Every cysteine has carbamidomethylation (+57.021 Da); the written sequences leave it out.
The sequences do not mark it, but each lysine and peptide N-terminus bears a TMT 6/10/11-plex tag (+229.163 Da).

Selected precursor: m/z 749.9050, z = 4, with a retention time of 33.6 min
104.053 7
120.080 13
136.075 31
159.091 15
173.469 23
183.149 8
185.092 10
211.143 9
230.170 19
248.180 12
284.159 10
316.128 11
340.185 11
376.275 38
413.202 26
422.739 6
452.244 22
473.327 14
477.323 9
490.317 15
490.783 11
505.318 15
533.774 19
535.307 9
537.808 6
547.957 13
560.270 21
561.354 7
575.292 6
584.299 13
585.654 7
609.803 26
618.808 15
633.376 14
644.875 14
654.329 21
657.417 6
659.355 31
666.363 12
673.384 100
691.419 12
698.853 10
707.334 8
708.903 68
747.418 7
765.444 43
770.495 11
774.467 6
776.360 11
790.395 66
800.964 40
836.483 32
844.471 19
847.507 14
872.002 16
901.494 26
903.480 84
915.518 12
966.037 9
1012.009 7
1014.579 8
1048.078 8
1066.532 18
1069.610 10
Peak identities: 673.384 = y10(2+) | 903.480 = b6 | 708.903 = y11(2+) | 790.395 = b5 | 765.444 = y12(2+) | 800.964 = y13(2+) | 376.275 = y1 | 836.483 = y14(2+) | 659.355 = b4 | 136.075 = Y immonium | 230.170 = tag ion | 872.002 = y15(2+) | 644.875 = y9(2+) | 915.518 = y16(2+) | 966.037 = y17(2+) | 104.053 = M immonium | 537.808 = y7(2+)
Top hit: VTDNMIYTSAAALAGTLNADEIRK (confident, 99%)
Modified residues: only the fixed ones; Molecular formula: C124[13C]8H220N32[15N]2O42S; Calculated mass: 2995.6054 Da; Precursor error: -4.8 ppm; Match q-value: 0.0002; Protein: Malic enzyme-like protein (CTHT_0062150, G0SE23); Residues: 761-784; Observed mass: 2995.591 Da; Order taken from the database: V1-N4, T16-L17, N18-R23

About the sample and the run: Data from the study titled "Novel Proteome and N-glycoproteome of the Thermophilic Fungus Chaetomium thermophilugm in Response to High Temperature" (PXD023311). Sample species: Thermochaetoides thermophila. The sample: strain: CGMCC 3.17990; material: mycelium; medium: CCM medium; time: 3 days growth; temperature: 30, 50 and 55 °C mixed in one TMT set; fraction: 15. Digestion of the proteins employed trypsin. Acquired on Q Exactive Plus with HCD.